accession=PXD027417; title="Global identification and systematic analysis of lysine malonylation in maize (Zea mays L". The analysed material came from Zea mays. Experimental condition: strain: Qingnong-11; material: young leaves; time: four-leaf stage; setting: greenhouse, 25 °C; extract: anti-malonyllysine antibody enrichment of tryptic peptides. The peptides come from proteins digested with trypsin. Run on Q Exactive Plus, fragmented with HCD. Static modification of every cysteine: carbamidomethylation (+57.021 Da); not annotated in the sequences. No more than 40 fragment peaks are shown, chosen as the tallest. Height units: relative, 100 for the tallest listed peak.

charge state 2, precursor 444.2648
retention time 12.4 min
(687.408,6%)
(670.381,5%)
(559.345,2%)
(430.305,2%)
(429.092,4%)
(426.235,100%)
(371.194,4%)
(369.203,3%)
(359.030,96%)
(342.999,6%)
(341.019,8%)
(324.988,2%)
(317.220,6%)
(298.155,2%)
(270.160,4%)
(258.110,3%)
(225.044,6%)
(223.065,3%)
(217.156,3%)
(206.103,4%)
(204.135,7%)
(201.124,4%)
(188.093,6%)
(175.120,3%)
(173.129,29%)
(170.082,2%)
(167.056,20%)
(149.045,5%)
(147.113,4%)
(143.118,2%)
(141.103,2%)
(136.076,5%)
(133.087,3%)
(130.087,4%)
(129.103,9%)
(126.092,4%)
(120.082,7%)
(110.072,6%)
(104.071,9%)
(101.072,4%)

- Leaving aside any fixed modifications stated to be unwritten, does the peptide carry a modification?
  No, none to report.

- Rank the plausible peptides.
  TVQEIIGK
ID confidence: 85%
Other candidates: LSQELGLK, 15%

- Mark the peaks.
  101.072 → imm Q
129.103 → y1-H2O
130.087 → y1-NH3
147.113 → y1
173.129 → a2
201.124 → b2
204.135 → y2
317.220 → y3
430.305 → y4
559.345 → y5
670.381 → y6-NH3
687.408 → y6

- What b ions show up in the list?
  b2.

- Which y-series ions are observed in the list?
  y1, y2, y3, y4, y5 and y6.

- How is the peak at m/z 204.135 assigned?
  The m/z 204.135 peak is y2, meaning the last 2 residues (GK), charge 1+.

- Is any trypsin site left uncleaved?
  No missed cleavages.